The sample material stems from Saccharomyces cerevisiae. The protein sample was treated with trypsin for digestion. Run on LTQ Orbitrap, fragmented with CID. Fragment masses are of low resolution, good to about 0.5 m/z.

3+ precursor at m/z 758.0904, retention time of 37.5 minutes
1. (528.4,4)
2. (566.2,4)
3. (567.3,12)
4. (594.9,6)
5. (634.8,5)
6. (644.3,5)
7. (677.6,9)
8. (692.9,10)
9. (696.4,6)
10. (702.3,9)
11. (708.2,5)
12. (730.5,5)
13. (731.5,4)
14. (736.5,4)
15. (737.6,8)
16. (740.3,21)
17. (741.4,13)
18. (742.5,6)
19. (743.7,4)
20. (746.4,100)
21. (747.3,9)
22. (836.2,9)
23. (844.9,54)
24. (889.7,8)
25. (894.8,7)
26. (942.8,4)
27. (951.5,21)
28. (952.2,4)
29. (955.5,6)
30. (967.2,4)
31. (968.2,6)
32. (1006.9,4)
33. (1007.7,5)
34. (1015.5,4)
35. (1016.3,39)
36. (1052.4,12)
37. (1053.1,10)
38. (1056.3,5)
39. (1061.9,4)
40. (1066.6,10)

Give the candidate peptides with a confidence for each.
QLENVSSNIVK[Label:2H(4)]NAEQHNLVK[Label:2H(4)] - 0.99

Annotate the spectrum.
566.2 b5-H2O
567.3 b5-NH3
594.9 y10 2+
644.3 y11 2+
740.3 b7-H2O
741.4 b7-H2O isotope
836.2 y15-H2O 2+
844.9 y15 2+
951.5 y17 2+
955.5 b17 2+
1016.3 y18 2+
1066.6 b10-H2O

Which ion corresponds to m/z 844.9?
The annotation at m/z 844.9 is y15 2+, which stands for the last 15 residues (SSNIVKNAEQHNLVK), charge 2+.

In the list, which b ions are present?
b17.

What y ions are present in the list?
y10, y11, y15, y17 and y18.